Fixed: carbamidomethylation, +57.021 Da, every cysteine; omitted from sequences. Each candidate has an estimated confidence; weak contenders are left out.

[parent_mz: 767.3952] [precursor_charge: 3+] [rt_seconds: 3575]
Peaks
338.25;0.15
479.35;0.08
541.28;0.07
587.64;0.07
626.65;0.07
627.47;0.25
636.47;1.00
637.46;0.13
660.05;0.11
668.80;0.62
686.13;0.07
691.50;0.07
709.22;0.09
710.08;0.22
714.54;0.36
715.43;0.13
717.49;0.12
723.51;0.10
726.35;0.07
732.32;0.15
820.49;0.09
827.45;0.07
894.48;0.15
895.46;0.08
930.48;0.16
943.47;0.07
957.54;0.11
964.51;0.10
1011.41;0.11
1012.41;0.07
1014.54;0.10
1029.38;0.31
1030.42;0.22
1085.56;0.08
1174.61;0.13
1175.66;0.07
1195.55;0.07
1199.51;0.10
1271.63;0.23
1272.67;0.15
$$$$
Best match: SDSDK[Label:13C(6)15N(2)]SSSQVPPILQETDK[Label:13C(6)15N(2)]SK[Label:13C(6)15N(2)]
Match probability: 90%
Formula: C76[13C]18H158N20[15N]6O39 | Monoisotopic mass: 2299.1605 Da | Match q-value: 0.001 | Organism: Homo sapiens | Measured neutral mass: 2299.164 Da
Peak assignments: 723.51 = y6+ | 964.51 = y8+ +LQ | 1174.61 = y10+ +PI | 1271.63 = y11+ +P | 636.47 = y11++ | 686.13 = y12++ +V | 541.28 = b5+ | 930.48 = b9+ | 1029.38 = b10+ +V | 668.80 = b13++ +PPI | 627.47 = y11-H2O++ | 1011.41 = b10-H2O+ | 660.05 = b13-H2O++ | 1030.42 = b10+ isotope | 1175.66 = y10+ isotope | 1272.67 = y11+ isotope

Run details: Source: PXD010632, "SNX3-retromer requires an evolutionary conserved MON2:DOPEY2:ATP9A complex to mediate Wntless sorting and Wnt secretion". The sample was sourced from Homo sapiens. Experimental condition: strain: RPE-1; material: cell lysate; extract: GFP nanotrap immunoprecipitation; silac channels: GFP (light), GFP-SNX3 (medium), GFP-SNX12 (heavy). Protease for the digest: trypsin. Data were collected with CID fragmentation on LTQ Orbitrap Velos. Fragment tolerance: 0.5 m/z.